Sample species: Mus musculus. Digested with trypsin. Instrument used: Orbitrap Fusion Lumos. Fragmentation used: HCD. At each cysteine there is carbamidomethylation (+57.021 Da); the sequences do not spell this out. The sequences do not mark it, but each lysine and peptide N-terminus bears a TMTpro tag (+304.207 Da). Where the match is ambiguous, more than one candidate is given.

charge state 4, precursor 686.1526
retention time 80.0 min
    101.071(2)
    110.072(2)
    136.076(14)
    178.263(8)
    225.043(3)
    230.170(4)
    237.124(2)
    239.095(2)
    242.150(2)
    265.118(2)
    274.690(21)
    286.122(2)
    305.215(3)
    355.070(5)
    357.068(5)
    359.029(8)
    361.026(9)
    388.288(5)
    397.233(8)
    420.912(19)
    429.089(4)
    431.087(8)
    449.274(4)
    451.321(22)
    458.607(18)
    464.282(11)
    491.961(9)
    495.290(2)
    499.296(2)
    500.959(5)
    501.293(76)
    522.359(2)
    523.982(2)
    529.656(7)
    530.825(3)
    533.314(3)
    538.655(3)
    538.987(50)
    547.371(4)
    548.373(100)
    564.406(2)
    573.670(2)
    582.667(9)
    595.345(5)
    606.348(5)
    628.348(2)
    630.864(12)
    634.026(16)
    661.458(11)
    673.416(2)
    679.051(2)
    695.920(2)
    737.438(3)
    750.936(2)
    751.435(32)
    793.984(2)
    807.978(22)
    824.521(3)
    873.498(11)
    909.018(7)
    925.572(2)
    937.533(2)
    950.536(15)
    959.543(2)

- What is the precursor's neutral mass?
  2740.581 Da; that is (m/z − 1.00728) times 4.

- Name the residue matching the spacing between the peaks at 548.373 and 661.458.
  The observed gap, 113.085, agrees with the residue mass of leucine or isoleucine (L/I), 113.084.

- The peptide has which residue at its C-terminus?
  The residue is lysine (K).

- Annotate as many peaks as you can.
  y1 +K at 451.32, y2 +P at 548.37, y2^2 at 274.69, y3 +L at 661.46, y4 +Y at 824.52, y5 +T at 925.57, b2 +GH at 499.30, b4^2 +EK at 530.83, b5^2 +E at 595.35, b5^3 at 397.23, b6^2 +A at 630.86, b6^3 at 420.91, b7^3 +L at 458.61, b8^2 +Q at 751.44, b8^3 at 501.29, b9^2 +L at 807.98, b9^3 at 538.99, b10^2 +M at 873.50, b10^3 at 582.67, b11^2 +A at 909.02, b11^3 at 606.35, b12^2 +T at 959.54, b12-18^2 at 950.54, TY-28 internal at 237.12, LQ internal at 242.15, TY internal at 265.12, imm Q at 101.07, imm H at 110.07, imm Y at 136.08, whole tag at 305.22

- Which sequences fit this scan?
  GHEKEALQLMATYLPK
Confidence: confident

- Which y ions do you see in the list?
  y1, y2, y3, y4 and y5.